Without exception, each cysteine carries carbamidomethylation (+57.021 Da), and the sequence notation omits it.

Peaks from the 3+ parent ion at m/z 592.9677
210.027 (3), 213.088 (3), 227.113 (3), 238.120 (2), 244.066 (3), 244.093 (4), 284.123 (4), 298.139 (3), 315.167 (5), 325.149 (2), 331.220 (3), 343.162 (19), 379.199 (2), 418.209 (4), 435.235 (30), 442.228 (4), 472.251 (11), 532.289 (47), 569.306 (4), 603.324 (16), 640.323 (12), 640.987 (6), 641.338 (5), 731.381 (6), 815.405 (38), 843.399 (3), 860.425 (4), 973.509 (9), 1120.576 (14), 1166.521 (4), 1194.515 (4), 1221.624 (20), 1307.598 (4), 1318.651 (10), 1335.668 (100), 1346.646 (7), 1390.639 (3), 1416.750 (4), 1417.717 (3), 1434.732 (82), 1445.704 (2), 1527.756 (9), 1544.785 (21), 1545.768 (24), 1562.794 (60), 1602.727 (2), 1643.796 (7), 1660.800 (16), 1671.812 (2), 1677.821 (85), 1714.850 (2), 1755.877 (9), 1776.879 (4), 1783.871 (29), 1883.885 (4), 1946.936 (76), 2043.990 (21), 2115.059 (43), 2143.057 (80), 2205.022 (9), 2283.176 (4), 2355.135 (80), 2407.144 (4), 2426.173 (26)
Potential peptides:
1. VDQVNTFLESSPERR [near certain]
Molecular formula: C75H121N23O27 | Intensity explained: 44% | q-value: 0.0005 | Taxon: Saccharomyces cerevisiae | Measured neutral mass: 1775.881 Da
Annotation: 244.093 internal DQ, 315.167 a3, 325.149 b3-H2O, 331.220 y2, 343.162 b3, 442.228 b4, 731.381 y6, 843.399 y7-NH3, 860.425 y7, 973.509 y8, 1120.576 y9, 1221.624 y10, 1318.651 y11-NH3, 1335.668 y11, 1417.717 y12-NH3, 1434.732 y12, 1544.785 y13-H2O, 1545.768 y13-NH3, 1562.794 y13, 1660.800 y14-NH3, 1677.821 y14, 1776.879 prec

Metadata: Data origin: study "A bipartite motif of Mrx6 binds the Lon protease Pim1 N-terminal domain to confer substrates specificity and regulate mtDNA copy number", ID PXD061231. The sample was taken from Saccharomyces cerevisiae. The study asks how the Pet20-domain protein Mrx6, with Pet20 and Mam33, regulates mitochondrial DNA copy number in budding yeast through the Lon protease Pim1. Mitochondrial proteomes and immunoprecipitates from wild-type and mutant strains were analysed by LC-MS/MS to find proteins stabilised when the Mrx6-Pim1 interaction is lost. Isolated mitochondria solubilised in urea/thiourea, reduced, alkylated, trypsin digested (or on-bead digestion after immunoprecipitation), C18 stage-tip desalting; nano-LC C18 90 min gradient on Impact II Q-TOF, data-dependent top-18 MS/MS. Recorded for this sample: material: mitochondria. The peptides come from proteins digested with trypsin. What were the spectra measured on? impact II. Fragment m/z values are singly charged equivalents where a charge could be assigned, and as recorded otherwise.